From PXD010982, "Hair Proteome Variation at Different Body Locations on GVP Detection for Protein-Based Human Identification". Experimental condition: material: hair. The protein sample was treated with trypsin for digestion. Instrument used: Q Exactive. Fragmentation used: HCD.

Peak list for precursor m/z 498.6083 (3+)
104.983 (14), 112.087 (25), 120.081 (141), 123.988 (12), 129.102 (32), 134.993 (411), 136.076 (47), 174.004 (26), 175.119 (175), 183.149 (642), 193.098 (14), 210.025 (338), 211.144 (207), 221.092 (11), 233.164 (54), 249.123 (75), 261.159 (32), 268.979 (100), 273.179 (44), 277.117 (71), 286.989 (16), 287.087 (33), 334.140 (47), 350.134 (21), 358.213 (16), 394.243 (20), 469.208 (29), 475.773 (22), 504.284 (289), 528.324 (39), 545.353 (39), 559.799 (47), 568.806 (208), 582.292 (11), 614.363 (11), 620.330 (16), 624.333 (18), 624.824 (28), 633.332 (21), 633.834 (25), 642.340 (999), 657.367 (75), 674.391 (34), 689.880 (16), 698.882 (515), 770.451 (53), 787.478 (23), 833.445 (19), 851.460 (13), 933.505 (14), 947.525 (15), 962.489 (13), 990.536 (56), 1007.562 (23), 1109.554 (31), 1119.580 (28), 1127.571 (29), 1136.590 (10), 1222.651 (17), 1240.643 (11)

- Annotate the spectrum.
  immonium R-NH3 at 112.087, immonium F at 120.081, immonium Y at 136.076, y1 at 175.119, a2 at 183.149, internal GY-CO at 193.098, b2 at 211.144, internal GY at 221.092, internal LF-CO at 233.164, internal FE-CO at 249.123, internal LF at 261.159, y4++ at 273.179, internal FE at 277.117, internal FEG at 334.140, internal EGY at 350.134, b3 at 358.213, y6++ at 394.243, y7++ at 475.773, y8++ at 504.284, y4-NH3 at 528.324, y4 at 545.353, y9-H2O++ at 559.799, y9++ at 568.806, y10-H2O++ at 633.332, y10-H2O++ M+1 at 633.834, y10++ at 642.340, y5-NH3 at 657.367, y5 at 674.391, y11-H2O++ at 689.880, y11++ at 698.882, y6-NH3 at 770.451, y6 at 787.478, y7-NH3 at 933.505, y8-NH3 at 990.536, y8 at 1007.562, y9-NH3 at 1119.580

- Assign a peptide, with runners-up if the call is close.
    PLFEGYIETLRR 99%

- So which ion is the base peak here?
  mz=642.340; ion=y10++; description=the last 10 residues (FEGYIETLRR), charge 2+

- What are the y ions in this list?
  y1, y4, y5, y6, y7, y8, y9, y10 and y11.